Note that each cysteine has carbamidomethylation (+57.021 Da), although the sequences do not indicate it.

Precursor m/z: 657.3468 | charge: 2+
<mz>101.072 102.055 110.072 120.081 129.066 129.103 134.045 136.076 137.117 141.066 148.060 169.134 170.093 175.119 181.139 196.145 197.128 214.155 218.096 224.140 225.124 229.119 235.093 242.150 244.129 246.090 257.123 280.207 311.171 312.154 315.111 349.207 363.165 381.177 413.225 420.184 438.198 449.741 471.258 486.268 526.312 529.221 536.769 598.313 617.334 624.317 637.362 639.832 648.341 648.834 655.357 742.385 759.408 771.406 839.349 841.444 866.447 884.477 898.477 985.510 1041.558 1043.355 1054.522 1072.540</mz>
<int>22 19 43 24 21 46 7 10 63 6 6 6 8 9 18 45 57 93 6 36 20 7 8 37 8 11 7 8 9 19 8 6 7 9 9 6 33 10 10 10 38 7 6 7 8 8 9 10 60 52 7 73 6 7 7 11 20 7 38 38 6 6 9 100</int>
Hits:
  QLSSGVSEIRHT | 99%
Modifications: none
Elemental formula: C54H92N18O20
Calculated monoisotopic mass: 1312.6735 Da
Cleavages seen: 9 of 11
Source protein: Heat shock protein beta-1 (HSPB1, P04792)
Location: 80-91
Taxon: Homo sapiens
Order not shown by the fragments: Q1-L2, H11-T12
Ions assigned: 257.123 is y2 +HT, 413.225 is y3 +R, 526.312 is y4 +I, 655.357 is y5 +E, 742.385 is y6 +S, 841.444 is y7 +V, 898.477 is y8 +G, 449.741 is y8^2+, 985.510 is y9 +S, 1072.540 is y10 +S, 536.769 is y10^2+, 242.150 is b2 +QL, 102.055 is y1-18, 1054.522 is y10-18, 224.140 is b2-18, 225.124 is b2-17, 311.171 is b3-18, 312.154 is b3-17, 101.072 is a1, 214.155 is a2, 648.341 is p-18^2+, 648.834 is p-17^2+, 244.129 is internal SGV, 486.268 is internal SEIR, 110.072 is imm. H

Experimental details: The sample analysed here came from Homo sapiens. The sample: strain: MCF-7; material: cell lysate; method: SILAC, Q Exactive; silac pair: MCF-7 vs MCF-7 control. Fragmented by HCD.